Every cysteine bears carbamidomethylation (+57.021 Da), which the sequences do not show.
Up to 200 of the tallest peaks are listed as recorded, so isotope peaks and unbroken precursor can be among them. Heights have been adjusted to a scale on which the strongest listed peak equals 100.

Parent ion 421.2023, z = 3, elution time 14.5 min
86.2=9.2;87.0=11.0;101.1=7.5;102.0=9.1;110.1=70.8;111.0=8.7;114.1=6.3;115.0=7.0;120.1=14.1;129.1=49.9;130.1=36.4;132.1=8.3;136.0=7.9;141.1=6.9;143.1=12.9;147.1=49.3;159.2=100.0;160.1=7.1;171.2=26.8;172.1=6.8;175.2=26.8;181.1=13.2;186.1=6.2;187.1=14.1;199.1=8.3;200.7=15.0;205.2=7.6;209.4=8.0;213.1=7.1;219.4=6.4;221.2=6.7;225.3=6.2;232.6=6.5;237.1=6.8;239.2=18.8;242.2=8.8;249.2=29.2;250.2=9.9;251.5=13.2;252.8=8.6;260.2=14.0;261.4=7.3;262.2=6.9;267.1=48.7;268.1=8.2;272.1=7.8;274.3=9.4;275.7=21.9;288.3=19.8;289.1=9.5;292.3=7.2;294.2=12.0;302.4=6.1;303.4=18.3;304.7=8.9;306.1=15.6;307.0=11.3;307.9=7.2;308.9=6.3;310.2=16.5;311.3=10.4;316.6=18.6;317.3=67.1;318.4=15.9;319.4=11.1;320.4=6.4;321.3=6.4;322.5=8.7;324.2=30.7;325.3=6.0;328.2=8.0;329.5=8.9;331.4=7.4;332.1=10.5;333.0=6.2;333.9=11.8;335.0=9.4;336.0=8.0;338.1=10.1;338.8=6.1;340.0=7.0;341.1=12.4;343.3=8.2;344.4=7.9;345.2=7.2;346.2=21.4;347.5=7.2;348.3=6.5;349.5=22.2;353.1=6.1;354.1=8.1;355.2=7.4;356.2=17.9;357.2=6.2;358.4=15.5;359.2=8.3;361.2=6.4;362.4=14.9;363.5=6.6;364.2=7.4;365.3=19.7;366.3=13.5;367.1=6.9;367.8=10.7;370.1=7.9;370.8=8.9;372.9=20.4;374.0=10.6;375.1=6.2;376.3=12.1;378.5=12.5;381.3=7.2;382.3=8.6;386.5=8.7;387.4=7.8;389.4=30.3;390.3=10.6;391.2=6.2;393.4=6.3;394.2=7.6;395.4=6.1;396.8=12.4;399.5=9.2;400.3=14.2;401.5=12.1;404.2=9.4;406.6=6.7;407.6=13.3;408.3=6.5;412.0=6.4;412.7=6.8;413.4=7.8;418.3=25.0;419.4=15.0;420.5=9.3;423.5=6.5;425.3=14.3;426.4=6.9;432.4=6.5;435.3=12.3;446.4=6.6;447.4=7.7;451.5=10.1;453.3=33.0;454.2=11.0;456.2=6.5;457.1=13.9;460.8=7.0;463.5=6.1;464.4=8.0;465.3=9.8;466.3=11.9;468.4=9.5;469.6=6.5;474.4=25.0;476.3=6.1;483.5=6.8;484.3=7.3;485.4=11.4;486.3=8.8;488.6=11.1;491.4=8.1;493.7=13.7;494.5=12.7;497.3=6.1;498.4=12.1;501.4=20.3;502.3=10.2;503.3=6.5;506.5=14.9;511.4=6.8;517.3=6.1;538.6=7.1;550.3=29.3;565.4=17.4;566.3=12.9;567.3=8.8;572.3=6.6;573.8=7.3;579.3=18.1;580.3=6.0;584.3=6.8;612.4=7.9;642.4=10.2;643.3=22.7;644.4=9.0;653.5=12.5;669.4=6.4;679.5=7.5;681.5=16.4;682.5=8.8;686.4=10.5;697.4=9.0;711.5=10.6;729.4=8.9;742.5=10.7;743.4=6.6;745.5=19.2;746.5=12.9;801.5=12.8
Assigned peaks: 147.1 y1, 260.2 y2, 317.3 y3, 418.3 y4, 565.4 y5, 187.1 b2, 324.2 b3, 453.3 b4, 550.3 b5, 275.7 b5²⁺, 697.4 b6, 129.1 y1-H2O, 435.3 b4-H2O, 159.2 a2, 86.2 Imm-L/I, 110.1 Imm-H, 454.2 b4 iso1
Proposed sequence: SVHEPM[+15.9949]M[+15.9949]TGLK
Certainty: 0.99
Formula: C52H88N14O18S2 | Calculated monoisotopic mass: 1260.5842 Da | Error: +0.7 ppm | Order not shown by the fragments: S1-V2

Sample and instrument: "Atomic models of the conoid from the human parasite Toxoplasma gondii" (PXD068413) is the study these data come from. Organism: Toxoplasma gondii. Peptides were generated by digestion with trypsin. Instrument for these spectra: Orbitrap Eclipse. Fragment m/z values are accurate only to about 0.5.